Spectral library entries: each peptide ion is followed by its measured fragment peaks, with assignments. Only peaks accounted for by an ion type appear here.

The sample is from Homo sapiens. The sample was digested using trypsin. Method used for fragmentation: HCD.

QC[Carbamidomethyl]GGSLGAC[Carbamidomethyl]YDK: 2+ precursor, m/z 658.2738
101.071	100	a1+
129.066	261	GA internal
129.102	158	y1-H2O+
130.086	103	y1-NH3+
133.043	101	immonium C(cam)
136.076	98	immonium Y
147.113	167	y1+
262.140	220	y2+
271.084	85	b2-H2O+
272.069	248	b2-NH3+
289.096	210	b2+
329.091	205	b3-NH3+
386.114	109	b4-NH3+
425.204	228	y3+
439.127	79	C[Carbamidomethyl]YD internal
473.144	132	b5-NH3+
585.235	338	y4+
649.268	748	prec-H2O++
656.270	183	y5+
713.293	999	y6+
826.375	325	y7+
913.407	185	y8+
970.427	165	y9+
1027.451	599	y10+
1151.428	99	b11-H2O+
Match confidence: 99%

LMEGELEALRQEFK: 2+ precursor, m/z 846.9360
120.081	407	immonium F
129.102	743	y1-H2O+
130.086	347	y1-NH3+
147.113	638	y1+
217.137	999	a2+
245.131	493	b2+
261.090	131	ME internal
294.181	733	y2+
300.154	121	GEL internal
316.113	123	EGE internal
374.174	124	b3+
560.232	123	b5+
660.351	281	y11++
707.383	264	y5+
715.866	153	y12-H2O++
716.365	174	y12-NH3++
724.871	536	y12++
790.392	367	y13++
837.926	121	prec-H2O++
891.503	444	y7+
1020.546	509	y8+
1133.630	445	y9+
1319.695	408	y11+
1381.675	181	b12-H2O+
1399.686	350	b12+
1448.739	438	y12+
Match confidence: 99%

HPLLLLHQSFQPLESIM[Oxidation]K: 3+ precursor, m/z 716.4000
120.081	252	immonium F
129.102	203	y1-H2O+
147.113	190	y1+
235.119	452	b2+
251.150	142	LH internal
294.148	388	y2+
412.758	277	b7++
467.782	180	b8-H2O++
476.789	260	b8++
494.261	177	y4+
511.302	274	b9-H2O++
520.305	187	b9++
584.830	154	b10-H2O++
648.863	324	b11-H2O++
657.867	480	b11++
687.457	307	b6+
710.383	161	prec-H2O+++
710.721	251	prec-NH3+++
769.444	563	y7-CH4SO+
824.510	161	b7+
833.441	999	y7+
861.972	160	b15-H2O++
1005.550	206	y17++
1006.056	286	y17++ 13C
1044.576	148	y9-CH4SO+
1131.606	179	y10-CH4SO+
Match confidence: 90%

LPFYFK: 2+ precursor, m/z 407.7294
120.081	146	immonium F
129.103	234	y1-H2O+
130.087	126	y1-NH3+
136.076	97	immonium Y
147.113	222	y1+
183.150	122	a2+
211.144	60	b2+
217.134	377	PF-CO internal
245.129	513	PF internal
276.171	77	y2-H2O+
283.144	267	FY-CO internal
294.182	473	y2+
311.139	209	FY internal
351.187	999	y5++
457.245	509	y3+
555.261	88	PFYF internal
604.314	772	y4+
701.367	766	y5+
Match confidence: 99%

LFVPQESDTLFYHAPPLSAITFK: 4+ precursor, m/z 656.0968
226.118	246	PQ internal
233.165	558	a2+
261.159	794	b2+
294.182	124	y2+
301.130	96	YH internal
355.162	205	PQE internal
360.229	213	b3+
395.227	250	y3+
448.197	153	FYH internal
487.291	132	y9++
508.313	108	y4+
519.236	124	FYHA internal
557.222	131	PQESD internal
579.349	192	y5+
666.381	476	y6+
746.404	177	y13++
779.466	95	y7+
853.471	89	y15++
876.520	165	y8+
973.572	999	y9+
1044.617	368	y10+
Match confidence: 99%

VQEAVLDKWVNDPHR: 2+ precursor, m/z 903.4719
175.119	251	y1+
211.108	55	b2-NH3+
228.135	238	b2+
258.109	63	QE internal
300.157	76	EAV internal
357.177	170	b3+
409.231	999	y3+
411.188	58	b4-NH3+
428.214	281	b4+
527.284	111	b5+
638.301	100	y5+
725.383	65	y12++
737.370	138	y6+
789.905	68	y13++
894.954	82	prec-NH3++
923.449	287	y7+
1051.548	169	y8+
1166.572	235	y9+
1279.657	319	y10+
1378.729	102	y11+
1397.709	198	b12+
1449.757	54	y12+
1578.803	68	y13+
Match confidence: 99%